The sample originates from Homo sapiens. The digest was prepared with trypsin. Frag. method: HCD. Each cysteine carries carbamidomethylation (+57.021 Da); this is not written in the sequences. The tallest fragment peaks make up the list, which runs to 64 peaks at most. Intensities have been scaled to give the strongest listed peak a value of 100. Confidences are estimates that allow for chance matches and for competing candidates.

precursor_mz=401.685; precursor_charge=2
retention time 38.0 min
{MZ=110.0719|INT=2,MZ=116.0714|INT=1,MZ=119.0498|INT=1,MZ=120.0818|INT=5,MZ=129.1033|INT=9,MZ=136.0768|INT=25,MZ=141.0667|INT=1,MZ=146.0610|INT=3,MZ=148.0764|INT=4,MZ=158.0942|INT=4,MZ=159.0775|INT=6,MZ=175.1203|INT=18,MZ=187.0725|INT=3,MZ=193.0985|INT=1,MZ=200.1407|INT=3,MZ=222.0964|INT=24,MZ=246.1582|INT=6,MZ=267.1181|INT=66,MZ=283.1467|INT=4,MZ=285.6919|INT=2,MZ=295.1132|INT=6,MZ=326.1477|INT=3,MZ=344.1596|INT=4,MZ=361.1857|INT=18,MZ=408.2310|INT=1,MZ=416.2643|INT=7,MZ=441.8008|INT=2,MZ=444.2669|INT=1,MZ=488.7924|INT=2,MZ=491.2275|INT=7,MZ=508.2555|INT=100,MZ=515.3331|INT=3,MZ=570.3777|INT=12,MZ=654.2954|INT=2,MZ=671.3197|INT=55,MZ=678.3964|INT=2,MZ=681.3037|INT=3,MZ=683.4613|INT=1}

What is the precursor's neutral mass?
M = (m/z − 1.00728) × 2 = 801.355 Da.

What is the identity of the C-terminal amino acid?
R (arginine).

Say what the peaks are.
175.1203 → y1 +R
361.1857 → y3 +GE
508.2555 → y4 +F
671.3197 → y5 +Y
295.1132 → b2 +MY
158.0942 → y1-NH3
344.1596 → y3-NH3
491.2275 → y4-NH3
654.2954 → y5-NH3
267.1181 → a2
159.0775 → internal GE-CO
187.0725 → internal GE
120.0818 → immonium F
136.0768 → immonium Y

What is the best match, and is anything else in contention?
1. MYFGER (95%)

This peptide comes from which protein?
Uncharacterized protein FAM241A (FAM241A, Q8N8J7), residues 90 to 95.